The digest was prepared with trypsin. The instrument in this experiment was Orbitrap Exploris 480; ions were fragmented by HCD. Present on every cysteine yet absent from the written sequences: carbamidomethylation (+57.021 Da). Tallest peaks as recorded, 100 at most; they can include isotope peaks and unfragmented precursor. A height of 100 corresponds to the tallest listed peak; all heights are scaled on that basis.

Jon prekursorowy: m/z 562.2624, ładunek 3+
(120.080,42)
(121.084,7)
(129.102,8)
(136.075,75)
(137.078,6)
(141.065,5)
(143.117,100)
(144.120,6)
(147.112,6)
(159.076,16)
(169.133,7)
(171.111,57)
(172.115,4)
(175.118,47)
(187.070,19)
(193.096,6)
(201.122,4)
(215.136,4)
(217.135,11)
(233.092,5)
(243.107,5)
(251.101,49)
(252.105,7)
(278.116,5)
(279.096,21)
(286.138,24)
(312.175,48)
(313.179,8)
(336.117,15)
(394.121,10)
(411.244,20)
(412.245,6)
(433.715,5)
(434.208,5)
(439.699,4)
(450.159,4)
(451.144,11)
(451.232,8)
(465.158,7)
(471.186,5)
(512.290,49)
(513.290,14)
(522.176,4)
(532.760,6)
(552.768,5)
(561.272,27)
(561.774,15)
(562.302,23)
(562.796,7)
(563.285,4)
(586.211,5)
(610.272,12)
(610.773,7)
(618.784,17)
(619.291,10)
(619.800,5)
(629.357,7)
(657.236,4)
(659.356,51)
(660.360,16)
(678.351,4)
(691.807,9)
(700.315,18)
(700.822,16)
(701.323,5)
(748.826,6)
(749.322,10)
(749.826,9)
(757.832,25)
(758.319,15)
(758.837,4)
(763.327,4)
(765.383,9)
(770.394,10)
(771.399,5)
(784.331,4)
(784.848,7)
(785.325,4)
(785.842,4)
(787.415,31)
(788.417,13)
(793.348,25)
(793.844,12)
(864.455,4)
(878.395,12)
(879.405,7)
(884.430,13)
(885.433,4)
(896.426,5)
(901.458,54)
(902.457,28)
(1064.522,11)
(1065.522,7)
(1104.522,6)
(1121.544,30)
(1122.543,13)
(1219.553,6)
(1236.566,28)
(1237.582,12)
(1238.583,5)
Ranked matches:
#1 VADYDGYNQFTVHR | 99%
Theoretical neutral mass: 1683.7641 Da
Share of listed intensity explained: 81%
Bonds covered: 13 of 13
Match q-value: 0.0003
Precursor neutral mass: 1683.765 Da
Matched peaks: imm(F) (120.080); imm(F) M+1 (121.084); imm(Y) (136.075); imm(Y) M+1 (137.078); a2 (143.117); a2 M+1 (144.120); int(AD-28) (159.076); b2 (171.111); b2 M+1 (172.115); y1 (175.118); int(AD) (187.070); int(TV) (201.122); int(NQ) (243.107); int(DY-28) (251.101); int(DY-28) M+1 (252.105); int(DY) (279.096); b3 (286.138); y2 (312.175); y2 M+1 (313.179); int(YDG) (336.117); int(DYD) (394.121); y3 (411.244); y3 M+1 (412.245); int(DGYN) (450.159); int(DYDG) (451.144); y7(2+) (451.232); int(ADYD) (465.158); y4 (512.290); y4 M+1 (513.290); y8(2+) (532.760); y10-17(2+) (610.272); y10-17(2+) M+1 (610.773); y10(2+) (618.784); y10(2+) M+1 (619.291); y5 (659.356); y5 M+1 (660.360); y11-17(2+) (691.807); y11(2+) (700.315); y11(2+) M+1 (700.822); y11(2+) M+2 (701.323); y12-18(2+) (748.826); y12-17(2+) (749.322); y12-17(2+) M+1 (749.826); y12(2+) (757.832); y6-17 (770.394); y6-17 M+1 (771.399); y6 (787.415); y6 M+1 (788.417); y13(2+) (793.348); y13(2+) M+1 (793.844); y7-17 (884.430); y7-17 M+1 (885.433); y7 (901.458); y7 M+1 (902.457); y8 (1064.522); y8 M+1 (1065.522); y9-17 (1104.522); y9 (1121.544); y9 M+1 (1122.543); y10 (1236.566)